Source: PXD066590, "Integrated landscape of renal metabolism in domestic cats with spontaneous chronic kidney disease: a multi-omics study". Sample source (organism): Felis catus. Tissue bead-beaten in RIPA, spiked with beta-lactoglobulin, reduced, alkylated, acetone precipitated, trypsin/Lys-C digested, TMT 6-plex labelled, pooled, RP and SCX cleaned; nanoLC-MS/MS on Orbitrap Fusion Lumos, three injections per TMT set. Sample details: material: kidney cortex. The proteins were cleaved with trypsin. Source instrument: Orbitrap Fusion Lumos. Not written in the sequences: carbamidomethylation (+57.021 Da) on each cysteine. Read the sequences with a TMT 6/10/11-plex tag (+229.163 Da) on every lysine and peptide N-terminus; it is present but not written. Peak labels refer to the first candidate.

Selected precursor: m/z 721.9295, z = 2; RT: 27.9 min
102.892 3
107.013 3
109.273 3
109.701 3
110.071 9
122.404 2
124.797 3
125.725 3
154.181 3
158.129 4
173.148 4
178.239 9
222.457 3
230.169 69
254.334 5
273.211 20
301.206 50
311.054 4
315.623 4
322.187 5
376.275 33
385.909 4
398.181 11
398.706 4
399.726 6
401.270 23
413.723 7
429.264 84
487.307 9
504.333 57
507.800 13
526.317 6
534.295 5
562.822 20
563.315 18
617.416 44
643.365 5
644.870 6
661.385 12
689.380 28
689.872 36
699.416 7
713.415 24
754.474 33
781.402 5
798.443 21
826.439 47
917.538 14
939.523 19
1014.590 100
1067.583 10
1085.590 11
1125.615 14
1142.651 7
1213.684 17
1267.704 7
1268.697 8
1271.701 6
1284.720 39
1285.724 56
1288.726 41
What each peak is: [(110.071, "immonium H"), (230.169, "tag ion"), (273.211, "a1"), (301.206, "b1"), (376.275, "y1"), (398.181, "internal PYH"), (401.270, "a2"), (413.723, "b5²⁺"), (429.264, "b2"), (487.307, "y2-NH3"), (504.333, "y2"), (507.800, "y6²⁺"), (526.317, "b3"), (534.295, "b7²⁺"), (563.315, "y7-NH3²⁺"), (617.416, "y3"), (661.385, "a4"), (689.380, "b4"), (713.415, "parent-NH3²⁺"), (754.474, "y4"), (798.443, "a5"), (826.439, "b5"), (917.538, "y5"), (939.523, "b6"), (1014.590, "y6"), (1067.583, "b7"), (1125.615, "y7-NH3"), (1142.651, "y7")]
Likeliest peptide: AQPYHIQK
ID confidence: almost certain
Alternatives: none
Mods: only the fixed ones | Monoisotopic mass: 1441.8447 Da | Error: -0.2 ppm | Source protein: Long-chain-fatty-acid--CoA ligase ACSBG1 (ACSBG1, A0ABI7Z3X1) | Taxon: Felis catus | Termini: one end was not made by the enzyme